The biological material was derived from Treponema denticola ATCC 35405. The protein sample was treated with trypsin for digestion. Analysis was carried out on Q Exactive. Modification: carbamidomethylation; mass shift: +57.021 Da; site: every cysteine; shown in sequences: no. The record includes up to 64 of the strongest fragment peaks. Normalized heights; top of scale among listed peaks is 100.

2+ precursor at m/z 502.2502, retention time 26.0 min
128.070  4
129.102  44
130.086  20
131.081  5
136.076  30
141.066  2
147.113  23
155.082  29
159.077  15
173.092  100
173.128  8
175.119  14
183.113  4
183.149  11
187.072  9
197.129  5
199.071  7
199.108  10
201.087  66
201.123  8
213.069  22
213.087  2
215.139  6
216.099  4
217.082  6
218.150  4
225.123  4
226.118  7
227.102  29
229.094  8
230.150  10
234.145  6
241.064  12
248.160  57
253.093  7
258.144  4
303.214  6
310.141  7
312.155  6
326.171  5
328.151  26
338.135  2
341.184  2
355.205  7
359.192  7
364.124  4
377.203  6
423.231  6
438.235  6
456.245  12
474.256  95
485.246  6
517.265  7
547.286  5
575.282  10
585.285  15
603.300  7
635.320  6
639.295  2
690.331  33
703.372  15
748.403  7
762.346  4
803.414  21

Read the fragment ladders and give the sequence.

The precursor at m/z 502.2502, charge 2+, has a neutral mass of 1002.486 Da.

y-ion series, C-terminus onward, starting at 19.018 (water plus a proton):
y1 147.113: +128.095 = K
y2 248.160: +101.047 = T
y3 377.203: +129.043 = E
y4 474.256: +97.053 = P
y5 603.300: +129.044 = E
y6 690.331: +87.031 = S
y7 803.414: +113.083 = L/I
MH+ - last y ion: 200.08 = a gap (could be A + E, in either order)

These steps get as far as <200.08>LSEPETK, leaving the gaps open. Leu and Ile weigh the same, so both are written L.

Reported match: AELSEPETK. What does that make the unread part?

200.08 Da is AE, whose residues add up to 200.080.
Its calculated mass is 1002.487 Da, and the precursor gives 1002.486.

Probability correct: 0.99
Fragment ions: y1-H2O 129.102 | y1-NH3 130.086 | y1 147.113 | a2 173.092 | internal-LS-CO 173.128 | internal-LS-H2O 183.113 | internal-SE-H2O 199.071 | internal-EP-CO 199.108 | b2 201.087 | internal-LS 201.123 | internal-SE 217.082 | internal-EP 227.102 | y2-H2O 230.150 | y2 248.160 | internal-PET-H2O 310.141 | internal-PET 328.151 | y3-H2O 359.192 | y3 377.203 | y4-H2O 456.245 | y4 474.256 | y5-H2O 585.285 | y5 603.300 | y6 690.331 | y7 803.414